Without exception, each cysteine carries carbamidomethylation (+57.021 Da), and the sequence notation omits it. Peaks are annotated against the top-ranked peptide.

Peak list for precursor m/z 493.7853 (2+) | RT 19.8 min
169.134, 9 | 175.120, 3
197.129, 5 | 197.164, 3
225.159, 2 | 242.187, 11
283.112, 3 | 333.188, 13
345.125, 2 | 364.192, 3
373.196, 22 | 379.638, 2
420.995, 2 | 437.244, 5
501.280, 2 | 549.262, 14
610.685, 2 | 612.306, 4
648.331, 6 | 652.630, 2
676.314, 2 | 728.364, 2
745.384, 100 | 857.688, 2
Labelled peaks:
* 175.120 = y1
* 333.188 = y3
* 549.262 = y5
* 648.331 = y6
* 745.384 = y7
* 373.196 = y7^2
* 437.244 = y8^2
* 242.187 = b2
* 728.364 = y7-NH3
* 364.192 = y7-H2O^2
* 225.159 = b2-NH3
* 169.134 = internal-PV-CO
* 197.129 = internal-PV
Possible identities:
#1 LKPVTN[+0.9840]GTR, near certain, 98%
Modified residues: deamidation on N6; Theoretical neutral mass: 985.5556 Da; Error: +0.4 ppm; Share of listed intensity explained: 88%; Source protein: Large ribosomal subunit protein uL2 (rplB, O66434); Protein's organism: Aquifex aeolicus

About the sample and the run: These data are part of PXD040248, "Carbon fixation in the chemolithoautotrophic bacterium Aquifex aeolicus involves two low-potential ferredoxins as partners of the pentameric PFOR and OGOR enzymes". Material from Aquifex aeolicus was analysed. Conditions of this sample: strain: VF5; material: cells; medium: SME mineral medium with thiosulfate under H2/CO2; time: late exponential phase; extract: total protein extract (5% SDS), S-Trap digestion. Digested with trypsin. MS/MS on Q Exactive, fragmentation by HCD.